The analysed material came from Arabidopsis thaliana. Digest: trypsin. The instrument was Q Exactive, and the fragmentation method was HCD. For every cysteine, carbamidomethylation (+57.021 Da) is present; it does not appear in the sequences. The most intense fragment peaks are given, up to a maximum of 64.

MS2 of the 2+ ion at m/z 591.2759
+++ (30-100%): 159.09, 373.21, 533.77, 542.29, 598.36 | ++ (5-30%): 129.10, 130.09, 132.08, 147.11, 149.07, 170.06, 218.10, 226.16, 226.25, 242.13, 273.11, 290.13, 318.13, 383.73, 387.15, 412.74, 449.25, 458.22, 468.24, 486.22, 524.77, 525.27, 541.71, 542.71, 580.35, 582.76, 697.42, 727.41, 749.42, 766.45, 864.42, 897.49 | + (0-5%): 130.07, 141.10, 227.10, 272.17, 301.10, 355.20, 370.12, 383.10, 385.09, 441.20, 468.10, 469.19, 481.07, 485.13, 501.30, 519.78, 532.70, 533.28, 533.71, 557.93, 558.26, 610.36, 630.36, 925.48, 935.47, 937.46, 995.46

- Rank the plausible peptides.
  WMS[Phospho]VPKPEK
Match probability: 99%

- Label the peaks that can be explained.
  y1-H2O = 129.10, y1-NH3 = 130.09, y1 = 147.11, imm(W) = 159.09, internal-PK = 226.16, internal-PE = 227.10, a2 = 290.13, b2 = 318.13, y3-H2O = 355.20, y3 = 373.21, y7-H3PO4^2 = 383.73, b3-H3PO4 = 387.15, y8-H3PO4^2 = 449.25, b3 = 485.13, b4-H3PO4 = 486.22, y4 = 501.30, parent-H3PO4^2 = 542.29, y5-H2O = 580.35, parent-NH3^2 = 582.76, y5 = 598.36, y6 = 697.42, y7-H3PO4 = 766.45, y7 = 864.42, y8-H3PO4 = 897.49, b8-H3PO4 = 937.46, y8 = 995.46

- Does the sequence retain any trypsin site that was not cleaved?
  No site was missed.

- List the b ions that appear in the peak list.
  b2 and b3.

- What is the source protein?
  Protein IQ-DOMAIN 32 (IQD32, Q9FXI5), residues 339 to 347 (shared; other genes: 2).